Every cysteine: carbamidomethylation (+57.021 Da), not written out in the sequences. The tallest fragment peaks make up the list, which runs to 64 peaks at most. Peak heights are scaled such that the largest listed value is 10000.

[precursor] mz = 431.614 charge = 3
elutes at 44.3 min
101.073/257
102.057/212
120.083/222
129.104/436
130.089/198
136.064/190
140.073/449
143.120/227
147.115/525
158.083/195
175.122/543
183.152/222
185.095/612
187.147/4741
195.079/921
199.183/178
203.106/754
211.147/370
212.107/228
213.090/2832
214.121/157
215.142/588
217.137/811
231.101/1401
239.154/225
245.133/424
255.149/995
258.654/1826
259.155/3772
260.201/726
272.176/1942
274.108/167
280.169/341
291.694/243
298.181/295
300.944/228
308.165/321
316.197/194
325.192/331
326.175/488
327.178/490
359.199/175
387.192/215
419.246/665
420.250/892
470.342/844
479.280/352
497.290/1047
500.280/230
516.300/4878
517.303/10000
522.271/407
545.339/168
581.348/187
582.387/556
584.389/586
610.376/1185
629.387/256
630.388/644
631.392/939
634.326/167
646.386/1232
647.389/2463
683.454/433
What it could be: {"VRPGSIVNPLIK": "firm, 99%"}
Modifications: none
Calculated monoisotopic mass: 1291.7976 Da
Explained intensity: 20%
Bonds covered: 7 of 11
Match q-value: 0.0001
Protein: Flotillin-like protein FloA (yqfA, A0A1D2LVS8)
Residues whose order the peaks leave open: V1-S5
Peak labels: y3 2+ 187.147; b6 610.376; b5 497.290; y4 470.342; y2 260.201; y5 584.389; y1 147.115; y1-H2O 129.104; y6 683.454; b5-H2O 479.280; internal-NPL 325.192; b2-NH3 239.154; b2-NH3 2+ 120.083; y1-NH3 130.089

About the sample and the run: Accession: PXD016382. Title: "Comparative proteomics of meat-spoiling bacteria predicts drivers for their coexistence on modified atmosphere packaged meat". Conditions of this sample: material: bacterial cells; medium: meat simulation medium; time: exponential growth phase. The proteins were cleaved with trypsin. These are HCD spectra acquired on Q Exactive HF-X.